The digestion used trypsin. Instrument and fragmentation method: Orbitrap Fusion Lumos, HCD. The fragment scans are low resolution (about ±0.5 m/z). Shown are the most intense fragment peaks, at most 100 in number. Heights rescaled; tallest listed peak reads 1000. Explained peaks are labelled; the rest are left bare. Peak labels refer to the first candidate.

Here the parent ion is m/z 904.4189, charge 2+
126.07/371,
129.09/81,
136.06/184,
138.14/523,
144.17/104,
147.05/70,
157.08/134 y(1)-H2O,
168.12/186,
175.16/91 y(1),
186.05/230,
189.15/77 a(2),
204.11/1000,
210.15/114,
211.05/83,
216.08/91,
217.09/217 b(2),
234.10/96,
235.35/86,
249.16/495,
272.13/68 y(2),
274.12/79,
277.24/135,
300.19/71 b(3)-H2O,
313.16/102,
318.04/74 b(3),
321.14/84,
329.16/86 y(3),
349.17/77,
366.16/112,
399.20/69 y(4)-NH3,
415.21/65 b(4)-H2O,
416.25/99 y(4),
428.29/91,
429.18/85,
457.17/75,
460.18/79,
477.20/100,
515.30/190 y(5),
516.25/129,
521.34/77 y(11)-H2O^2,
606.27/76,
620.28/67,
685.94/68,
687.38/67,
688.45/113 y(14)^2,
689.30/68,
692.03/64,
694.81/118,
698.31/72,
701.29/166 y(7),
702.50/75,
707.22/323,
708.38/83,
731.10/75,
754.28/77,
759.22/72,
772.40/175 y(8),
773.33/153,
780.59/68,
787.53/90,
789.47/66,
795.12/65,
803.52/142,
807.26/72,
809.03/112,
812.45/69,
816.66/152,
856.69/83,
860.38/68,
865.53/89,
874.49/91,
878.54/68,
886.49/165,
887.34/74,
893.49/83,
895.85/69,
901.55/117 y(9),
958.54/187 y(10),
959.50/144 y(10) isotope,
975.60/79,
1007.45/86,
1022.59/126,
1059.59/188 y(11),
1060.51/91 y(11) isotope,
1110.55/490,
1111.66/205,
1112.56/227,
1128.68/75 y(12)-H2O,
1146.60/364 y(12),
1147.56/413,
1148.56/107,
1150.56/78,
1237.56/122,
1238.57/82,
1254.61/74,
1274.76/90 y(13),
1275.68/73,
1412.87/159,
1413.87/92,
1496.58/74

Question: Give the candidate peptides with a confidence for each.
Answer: SETDTQSTGEASVVSGPR, high, 99%

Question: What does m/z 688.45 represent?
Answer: m/z 688.45 is assigned as y(14)^2, that is, the last 14 residues (TQSTGEASVVSGPR), charge 2+.

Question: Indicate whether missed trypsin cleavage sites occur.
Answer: Zero.

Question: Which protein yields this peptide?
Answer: Sodium/potassium/calcium exchanger 2 (SLC24A2, Q9UI40), residues 60 to 77.